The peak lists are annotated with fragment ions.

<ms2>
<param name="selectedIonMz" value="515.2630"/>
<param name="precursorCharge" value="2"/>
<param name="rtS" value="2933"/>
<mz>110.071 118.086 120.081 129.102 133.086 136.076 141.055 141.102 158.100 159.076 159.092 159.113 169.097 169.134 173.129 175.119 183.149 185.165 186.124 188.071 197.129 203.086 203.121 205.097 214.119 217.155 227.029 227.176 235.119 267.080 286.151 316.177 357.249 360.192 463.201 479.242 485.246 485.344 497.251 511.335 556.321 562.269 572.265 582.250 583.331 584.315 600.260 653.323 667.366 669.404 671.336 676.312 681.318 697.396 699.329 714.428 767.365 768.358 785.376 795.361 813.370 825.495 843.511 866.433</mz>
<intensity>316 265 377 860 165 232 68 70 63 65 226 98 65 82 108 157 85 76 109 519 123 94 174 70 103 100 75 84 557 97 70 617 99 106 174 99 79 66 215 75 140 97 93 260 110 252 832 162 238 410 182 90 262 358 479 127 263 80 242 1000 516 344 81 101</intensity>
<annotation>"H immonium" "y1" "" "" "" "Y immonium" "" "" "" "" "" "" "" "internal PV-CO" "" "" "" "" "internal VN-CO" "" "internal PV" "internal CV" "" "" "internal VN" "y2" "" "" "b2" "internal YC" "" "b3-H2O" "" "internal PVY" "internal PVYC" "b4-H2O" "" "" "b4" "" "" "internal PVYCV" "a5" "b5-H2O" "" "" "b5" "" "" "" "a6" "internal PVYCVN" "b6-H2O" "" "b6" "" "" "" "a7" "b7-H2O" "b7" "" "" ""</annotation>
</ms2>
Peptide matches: {"HPVYCVNVV": 0.99}
Modifications: none; Elemental formula: C47H72N12O12S; Precursor mass error: +0.1 ppm; Cleavages seen: 6 of 8; Order not shown by the fragments: H1-P2, V3-Y4
Looks chimeric with: GEARAVLKW [z=2] - y1 (205.097), b5 (485.246), b6 (584.315), b7 (697.396), b8 (825.495)

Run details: The origin of the sample is Homo sapiens. Sample conditions: material: lung tumor tissue; clinical group: non-small cell lung carcinoma; extract: MHC class I immunoprecipitation (W6/32), eluted peptides. Proteolytic digestion was not part of the sample preparation. MS/MS acquired on orbitrap.